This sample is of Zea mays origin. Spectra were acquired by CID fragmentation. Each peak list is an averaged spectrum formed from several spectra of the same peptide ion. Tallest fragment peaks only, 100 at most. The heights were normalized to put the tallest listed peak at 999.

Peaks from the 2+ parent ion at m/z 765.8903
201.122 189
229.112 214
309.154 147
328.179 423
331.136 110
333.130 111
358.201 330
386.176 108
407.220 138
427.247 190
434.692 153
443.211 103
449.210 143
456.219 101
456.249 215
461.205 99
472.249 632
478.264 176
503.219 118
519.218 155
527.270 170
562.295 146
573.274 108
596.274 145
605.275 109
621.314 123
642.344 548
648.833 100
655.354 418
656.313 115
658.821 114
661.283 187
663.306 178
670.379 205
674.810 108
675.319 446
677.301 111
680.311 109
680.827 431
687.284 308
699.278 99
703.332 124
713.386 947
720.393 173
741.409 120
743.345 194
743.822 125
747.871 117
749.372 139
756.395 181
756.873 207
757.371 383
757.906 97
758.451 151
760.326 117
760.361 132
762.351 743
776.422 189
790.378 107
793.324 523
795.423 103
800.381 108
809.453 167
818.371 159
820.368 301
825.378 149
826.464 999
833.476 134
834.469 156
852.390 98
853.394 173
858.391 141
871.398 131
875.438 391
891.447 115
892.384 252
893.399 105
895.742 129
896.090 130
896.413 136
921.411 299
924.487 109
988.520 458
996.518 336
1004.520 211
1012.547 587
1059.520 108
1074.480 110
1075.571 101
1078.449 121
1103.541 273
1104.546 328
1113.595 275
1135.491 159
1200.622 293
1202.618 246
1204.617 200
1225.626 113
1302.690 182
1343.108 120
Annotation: y3 +PNK at 358.201 | y4 +N at 472.249 | y6 +GL at 642.344 | y7 +A at 713.386 | y8 +L at 826.464 | y9 +W at 1012.547 | y10 +T at 1113.595 | y11 +S at 1200.622 | y12 2+ +C[Carbamidomethyl] at 680.827 | b3 +GLC[Carbamidomethyl] at 331.136 | b5 +ST at 519.218 | b7 +WL at 818.371 | b10 +AGL at 1059.520 | y8-NH3 at 809.453 | b6-H2O at 687.284 | b7-H2O at 800.381 | b8-H2O at 871.398 | a7 at 790.378 | precursor-H2O 2+ at 756.873 | precursor-NH3 2+ at 757.371
Peptide: GLC[Carbamidomethyl]STWLAGLNPNK (99%)
Mods: carbamidomethylation on C3 | Bonds covered: 9 of 13 | Order taken from the database: G1-L2, G9-L10, P12-K14